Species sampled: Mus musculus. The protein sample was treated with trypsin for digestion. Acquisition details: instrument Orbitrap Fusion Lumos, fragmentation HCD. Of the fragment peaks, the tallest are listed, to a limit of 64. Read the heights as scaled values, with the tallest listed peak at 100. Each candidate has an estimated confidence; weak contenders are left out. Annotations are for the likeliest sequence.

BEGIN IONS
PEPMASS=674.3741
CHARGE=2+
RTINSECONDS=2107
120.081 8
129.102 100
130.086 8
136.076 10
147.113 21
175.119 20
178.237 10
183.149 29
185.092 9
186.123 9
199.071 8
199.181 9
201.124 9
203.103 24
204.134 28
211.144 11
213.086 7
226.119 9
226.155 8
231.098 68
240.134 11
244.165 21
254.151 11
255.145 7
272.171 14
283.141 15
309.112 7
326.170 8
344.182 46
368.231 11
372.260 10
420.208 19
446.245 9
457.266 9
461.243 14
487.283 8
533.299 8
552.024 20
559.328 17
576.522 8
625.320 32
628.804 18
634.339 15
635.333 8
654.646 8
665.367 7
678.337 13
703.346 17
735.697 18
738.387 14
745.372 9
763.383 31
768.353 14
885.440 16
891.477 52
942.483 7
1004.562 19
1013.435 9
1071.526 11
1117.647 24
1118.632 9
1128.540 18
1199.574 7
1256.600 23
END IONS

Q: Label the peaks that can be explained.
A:
mz,ion
129.10,y1-H2O
130.09,y1-NH3
147.11,y1
186.12,y2-H2O
203.10,a2
204.13,y2
213.09,b2-H2O
231.10,b2
326.17,b3-H2O
344.18,b3
420.21,y4
446.25,y8^2
457.27,b4
533.30,y5
559.33,y10^2
634.34,y6
665.37,parent-H2O^2
745.37,y7-H2O
763.38,y7
891.48,y8
1004.56,y9
1117.65,y10

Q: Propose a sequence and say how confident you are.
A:
1. TELLKETISEGK (confident, 99%)

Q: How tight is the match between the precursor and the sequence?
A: Calculated m/z: 674.3719; error: +3.2 ppm.